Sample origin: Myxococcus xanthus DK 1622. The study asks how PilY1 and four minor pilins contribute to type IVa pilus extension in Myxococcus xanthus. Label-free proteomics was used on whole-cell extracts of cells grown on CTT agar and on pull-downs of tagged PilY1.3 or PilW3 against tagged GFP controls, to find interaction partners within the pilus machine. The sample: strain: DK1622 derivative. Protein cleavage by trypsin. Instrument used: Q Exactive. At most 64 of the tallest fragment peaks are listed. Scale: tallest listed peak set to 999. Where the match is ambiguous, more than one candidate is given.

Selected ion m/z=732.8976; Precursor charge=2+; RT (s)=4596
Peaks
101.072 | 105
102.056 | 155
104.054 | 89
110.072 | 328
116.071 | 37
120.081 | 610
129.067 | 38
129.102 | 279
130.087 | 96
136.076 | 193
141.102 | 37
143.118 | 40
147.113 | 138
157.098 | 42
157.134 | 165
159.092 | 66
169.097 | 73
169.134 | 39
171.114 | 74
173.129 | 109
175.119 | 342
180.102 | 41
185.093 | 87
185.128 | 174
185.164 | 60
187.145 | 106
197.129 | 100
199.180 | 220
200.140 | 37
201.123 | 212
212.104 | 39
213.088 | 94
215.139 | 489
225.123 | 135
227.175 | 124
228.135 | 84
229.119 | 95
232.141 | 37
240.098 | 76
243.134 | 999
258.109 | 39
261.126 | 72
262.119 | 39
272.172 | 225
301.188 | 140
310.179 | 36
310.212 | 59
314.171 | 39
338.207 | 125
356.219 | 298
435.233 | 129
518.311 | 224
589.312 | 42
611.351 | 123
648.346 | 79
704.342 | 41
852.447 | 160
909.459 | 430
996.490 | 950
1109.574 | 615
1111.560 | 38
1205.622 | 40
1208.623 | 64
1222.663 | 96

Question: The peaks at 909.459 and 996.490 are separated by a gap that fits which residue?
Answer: The gap is 87.031, which matches serine (S), residue mass 87.032.

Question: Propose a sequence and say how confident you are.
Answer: ELIISGGFNVYPR
Certainty: very high

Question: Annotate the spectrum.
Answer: 175.119 y(1), 272.172 y(2), 435.233 y(3), 648.346 y(5), 909.459 y(8), 996.490 y(9), 1109.574 y(10), 1222.663 y(11), 243.134 b(2), 356.219 b(3), 1205.622 y(11)-NH3, 225.123 b(2)-H2O, 338.207 b(3)-H2O, 102.056 a(1), 215.139 a(2), 173.129 int. IS-CO, 199.180 int. LI-CO, 201.123 int. IS, 227.175 int. LI, 262.119 int. FN, 120.081 immonium F, 136.076 immonium Y

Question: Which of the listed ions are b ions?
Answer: b2 and b3.

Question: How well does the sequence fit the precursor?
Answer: The theoretical value, m/z 732.8959, yields a relative error of +2.3 ppm.